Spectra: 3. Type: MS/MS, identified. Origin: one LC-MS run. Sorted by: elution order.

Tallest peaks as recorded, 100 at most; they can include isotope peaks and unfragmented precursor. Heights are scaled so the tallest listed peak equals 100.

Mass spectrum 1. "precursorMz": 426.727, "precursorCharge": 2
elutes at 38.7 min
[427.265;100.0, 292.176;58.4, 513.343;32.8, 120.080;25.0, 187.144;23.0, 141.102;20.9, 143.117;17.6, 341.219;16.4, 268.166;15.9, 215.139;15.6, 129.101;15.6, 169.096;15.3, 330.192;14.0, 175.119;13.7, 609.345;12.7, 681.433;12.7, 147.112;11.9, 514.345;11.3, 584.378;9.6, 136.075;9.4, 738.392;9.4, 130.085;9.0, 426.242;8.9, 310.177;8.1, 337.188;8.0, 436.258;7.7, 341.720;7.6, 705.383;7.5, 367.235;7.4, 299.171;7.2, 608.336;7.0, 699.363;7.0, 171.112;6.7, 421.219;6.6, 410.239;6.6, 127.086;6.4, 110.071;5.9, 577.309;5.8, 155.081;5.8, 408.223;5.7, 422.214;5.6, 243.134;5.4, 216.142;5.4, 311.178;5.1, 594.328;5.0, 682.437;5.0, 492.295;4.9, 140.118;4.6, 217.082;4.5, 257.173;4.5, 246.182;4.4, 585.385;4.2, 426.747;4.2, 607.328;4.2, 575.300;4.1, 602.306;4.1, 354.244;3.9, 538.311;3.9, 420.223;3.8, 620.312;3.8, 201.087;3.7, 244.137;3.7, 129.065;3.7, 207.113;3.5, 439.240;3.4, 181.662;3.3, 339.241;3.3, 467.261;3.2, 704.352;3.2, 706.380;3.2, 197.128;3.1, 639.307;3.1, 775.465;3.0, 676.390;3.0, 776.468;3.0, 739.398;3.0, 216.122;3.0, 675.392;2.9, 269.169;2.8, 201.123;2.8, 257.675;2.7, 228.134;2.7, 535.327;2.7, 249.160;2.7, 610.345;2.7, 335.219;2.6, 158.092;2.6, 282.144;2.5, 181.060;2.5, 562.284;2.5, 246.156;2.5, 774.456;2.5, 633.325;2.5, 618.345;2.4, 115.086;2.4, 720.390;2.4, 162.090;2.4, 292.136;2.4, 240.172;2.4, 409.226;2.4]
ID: FSETGAIK, probable
Mods: none
Calculated monoisotopic mass: 851.4389 Da
Intensity explained: 10%
Organism: Mycobacterium tuberculosis
Assigned peaks: 147.112 y1 +K, 618.345 y6, 705.383 y7 +S, 129.101 y1-H2O, 130.085 y1-NH3, 207.113 a2, 120.080 Imm-F, 706.380 y7 isotope

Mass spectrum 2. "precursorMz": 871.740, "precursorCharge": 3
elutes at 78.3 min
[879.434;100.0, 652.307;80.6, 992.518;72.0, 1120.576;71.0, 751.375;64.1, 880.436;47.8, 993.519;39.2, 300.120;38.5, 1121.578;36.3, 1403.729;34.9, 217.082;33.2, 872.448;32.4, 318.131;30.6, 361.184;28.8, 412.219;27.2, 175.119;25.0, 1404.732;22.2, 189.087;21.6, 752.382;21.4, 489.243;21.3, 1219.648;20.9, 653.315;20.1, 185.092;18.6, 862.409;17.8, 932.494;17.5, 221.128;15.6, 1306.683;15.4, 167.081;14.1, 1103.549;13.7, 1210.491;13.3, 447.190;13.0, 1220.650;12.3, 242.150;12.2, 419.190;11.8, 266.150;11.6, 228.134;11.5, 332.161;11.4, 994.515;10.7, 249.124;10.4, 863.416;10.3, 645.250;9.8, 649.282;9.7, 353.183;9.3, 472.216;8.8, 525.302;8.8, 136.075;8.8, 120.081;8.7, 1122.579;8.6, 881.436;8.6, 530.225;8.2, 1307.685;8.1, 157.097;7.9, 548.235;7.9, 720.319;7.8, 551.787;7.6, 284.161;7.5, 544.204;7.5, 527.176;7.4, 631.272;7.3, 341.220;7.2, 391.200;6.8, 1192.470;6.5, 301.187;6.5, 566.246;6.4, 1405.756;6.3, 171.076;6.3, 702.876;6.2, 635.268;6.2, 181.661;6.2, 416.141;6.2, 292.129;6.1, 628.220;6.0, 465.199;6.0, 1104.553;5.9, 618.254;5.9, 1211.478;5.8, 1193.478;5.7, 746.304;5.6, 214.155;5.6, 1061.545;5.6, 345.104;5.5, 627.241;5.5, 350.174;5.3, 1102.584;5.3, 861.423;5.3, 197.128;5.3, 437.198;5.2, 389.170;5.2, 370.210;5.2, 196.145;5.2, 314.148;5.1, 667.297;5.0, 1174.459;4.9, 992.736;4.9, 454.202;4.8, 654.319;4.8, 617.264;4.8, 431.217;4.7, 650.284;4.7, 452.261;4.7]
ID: SETFTTADDNQPSVQIQVYQGER, secure
Mods: none
Calculated monoisotopic mass: 2612.1991 Da
Intensity explained: 85%
Organism: Mycobacterium tuberculosis
Assigned peaks: 175.119 y1 +R, 361.184 y3 +GE, 489.243 y4 +Q, 652.307 y5 +Y, 751.375 y6 +V, 879.434 y7 +Q, 992.518 y8 +I, 1120.576 y9 +Q, 1219.648 y10 +V, 1306.683 y11 +S, 1403.729 y12 +P, 217.082 b2 +SE, 318.131 b3 +T, 465.199 b4 +F, 566.246 b5 +T, 667.297 b6 +T, 1210.491 b11, 472.216 y4-NH3, 861.423 y7-H2O, 862.409 y7-NH3, 431.217 y7-H2O++, 1103.549 y9-NH3, 551.787 y9-H2O++, 300.120 b3-H2O, 447.190 b4-H2O, 548.235 b5-H2O, 649.282 b6-H2O, 720.319 b7-H2O, 1192.470 b11-H2O, 189.087 a2, 157.097 internal PS-CO, 167.081 internal PS-H2O, 185.092 internal PS, 214.155 internal QI-CO, 221.128 internal TF-CO, 228.134 internal VQ, 242.150 internal QI, 249.124 internal TF, 266.150 internal PSV-H2O, 284.161 internal PSV, 292.129 internal YQ, 332.161 internal TFT-H2O, 341.220 internal VQI, 345.104 internal DDN, 350.174 internal TFT, 370.210 internal QIQ, 389.170 internal TTAD, 391.200 internal QVY, 412.219 internal QPSV, 416.141 internal ADDN, 525.302 internal PSVQI, 120.081 Imm-F, 136.075 Imm-Y, 650.284 b6-H2O isotope, 653.315 y5 isotope, 654.319 y5 2nd isotope, 752.382 y6 isotope, 863.416 y7-NH3 isotope, 880.436 y7 isotope, 881.436 y7 2nd isotope, 993.519 y8 isotope, 994.515 y8 2nd isotope, 1104.553 y9-NH3 isotope, 1121.578 y9 isotope, 1122.579 y9 2nd isotope, 1193.478 b11-H2O isotope, 1220.650 y10 isotope, 1307.685 y11 isotope, 1404.732 y12 isotope

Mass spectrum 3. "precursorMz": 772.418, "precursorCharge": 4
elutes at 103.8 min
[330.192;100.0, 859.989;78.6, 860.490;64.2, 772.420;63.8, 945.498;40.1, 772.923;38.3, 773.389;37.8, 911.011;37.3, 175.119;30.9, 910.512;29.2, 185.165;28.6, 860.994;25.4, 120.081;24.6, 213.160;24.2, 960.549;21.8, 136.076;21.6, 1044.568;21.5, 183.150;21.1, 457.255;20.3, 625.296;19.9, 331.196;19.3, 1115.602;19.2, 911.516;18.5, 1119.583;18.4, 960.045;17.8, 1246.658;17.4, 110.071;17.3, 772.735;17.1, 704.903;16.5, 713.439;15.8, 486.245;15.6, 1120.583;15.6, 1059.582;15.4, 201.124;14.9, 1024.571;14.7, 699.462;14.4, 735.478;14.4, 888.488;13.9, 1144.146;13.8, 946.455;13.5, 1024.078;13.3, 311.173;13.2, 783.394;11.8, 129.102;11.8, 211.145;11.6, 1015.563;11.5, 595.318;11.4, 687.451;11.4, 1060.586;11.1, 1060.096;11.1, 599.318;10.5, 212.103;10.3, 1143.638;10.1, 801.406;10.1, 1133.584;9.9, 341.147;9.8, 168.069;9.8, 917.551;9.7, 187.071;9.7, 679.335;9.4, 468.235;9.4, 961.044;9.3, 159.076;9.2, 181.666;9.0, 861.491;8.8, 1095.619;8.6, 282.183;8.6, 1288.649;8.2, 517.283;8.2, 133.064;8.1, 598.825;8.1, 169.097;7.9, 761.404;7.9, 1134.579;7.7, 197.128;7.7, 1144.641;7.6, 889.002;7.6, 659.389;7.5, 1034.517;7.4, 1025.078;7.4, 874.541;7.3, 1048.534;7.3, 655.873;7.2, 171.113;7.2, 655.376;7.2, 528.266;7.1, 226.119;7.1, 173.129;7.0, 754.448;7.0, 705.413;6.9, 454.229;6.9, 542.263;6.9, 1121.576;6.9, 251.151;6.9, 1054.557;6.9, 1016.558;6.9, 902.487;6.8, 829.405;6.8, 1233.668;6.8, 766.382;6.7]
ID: VLVTSADDPAAQVTPNVVIGSHTDLAALRR, probable
Mods: none
Calculated monoisotopic mass: 3085.6520 Da
Intensity explained: 42%
Organism: Mycobacterium tuberculosis
Assigned peaks: 175.119 y1 +R, 699.462 y6, 598.825 y11++, 655.376 y12++ +I, 704.903 y13++ +V, 754.448 y14++ +V, 859.989 y16++ +PN, 910.512 y17++ +T, 960.045 y18++ +V, 1024.078 y19++ +Q, 1059.582 y20++ +A, 1143.638 y22++ +PA, 213.160 b2 +VL, 801.406 b8, 1015.563 y19-NH3++, 783.394 b8-H2O, 185.165 a2, 772.420 p++++, 311.173 internal PNV, 110.071 Imm-H, 655.873 y12++ isotope, 860.490 y16++ isotope, 860.994 y16++ 2nd isotope, 861.491 y16++ 3rd isotope, 911.011 y17++ isotope, 911.516 y17++ 2nd isotope, 960.549 y18++ isotope, 961.044 y18++ 2nd isotope, 1024.571 y19++ isotope, 1025.078 y19++ 2nd isotope, 1144.146 y22++ isotope, 1144.641 y22++ 2nd isotope

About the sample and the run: Sample source (organism): Mycobacterium tuberculosis H37Rv. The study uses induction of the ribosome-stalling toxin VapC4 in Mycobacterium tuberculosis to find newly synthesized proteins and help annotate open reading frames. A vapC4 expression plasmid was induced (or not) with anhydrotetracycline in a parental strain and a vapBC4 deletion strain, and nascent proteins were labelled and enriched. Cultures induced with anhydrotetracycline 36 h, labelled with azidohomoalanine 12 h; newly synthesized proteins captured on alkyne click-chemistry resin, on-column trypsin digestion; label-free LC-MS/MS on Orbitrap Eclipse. Peptides were produced with trypsin as the protease. Spectrometer: Orbitrap Eclipse.